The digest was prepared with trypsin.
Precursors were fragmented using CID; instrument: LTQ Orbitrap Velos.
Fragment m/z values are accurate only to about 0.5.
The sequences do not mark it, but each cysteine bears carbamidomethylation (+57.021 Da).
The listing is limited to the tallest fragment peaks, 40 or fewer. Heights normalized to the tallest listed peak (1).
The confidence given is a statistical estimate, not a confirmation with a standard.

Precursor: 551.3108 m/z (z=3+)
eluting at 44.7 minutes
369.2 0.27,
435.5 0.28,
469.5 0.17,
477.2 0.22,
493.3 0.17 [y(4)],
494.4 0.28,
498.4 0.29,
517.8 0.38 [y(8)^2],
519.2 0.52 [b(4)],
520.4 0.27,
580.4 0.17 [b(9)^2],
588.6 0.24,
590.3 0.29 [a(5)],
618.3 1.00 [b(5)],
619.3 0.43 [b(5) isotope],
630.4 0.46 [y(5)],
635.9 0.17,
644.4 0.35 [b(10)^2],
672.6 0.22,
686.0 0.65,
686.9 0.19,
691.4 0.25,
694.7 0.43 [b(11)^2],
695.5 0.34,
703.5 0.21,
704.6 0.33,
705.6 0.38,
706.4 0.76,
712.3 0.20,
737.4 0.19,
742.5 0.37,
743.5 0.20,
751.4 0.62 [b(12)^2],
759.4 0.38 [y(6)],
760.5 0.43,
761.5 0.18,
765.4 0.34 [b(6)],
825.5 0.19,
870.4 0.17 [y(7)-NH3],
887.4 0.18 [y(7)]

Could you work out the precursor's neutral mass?
Result 1650.911 Da; calc: (m/z − 1.00728) × 3.

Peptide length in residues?
Peptide length = 13 residues.

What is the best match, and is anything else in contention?
* LR(+6)ENVFQEHQTLK(+4) | 99%

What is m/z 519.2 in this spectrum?
m/z 519.2 = b(4); the first 4 residues (LREN), charge 1+.

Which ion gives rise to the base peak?
The ion observed at m/z 618.3 is b(5). It represents the first 5 residues (LRENV), charge 1+.

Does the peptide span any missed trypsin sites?
Missed sites: 0.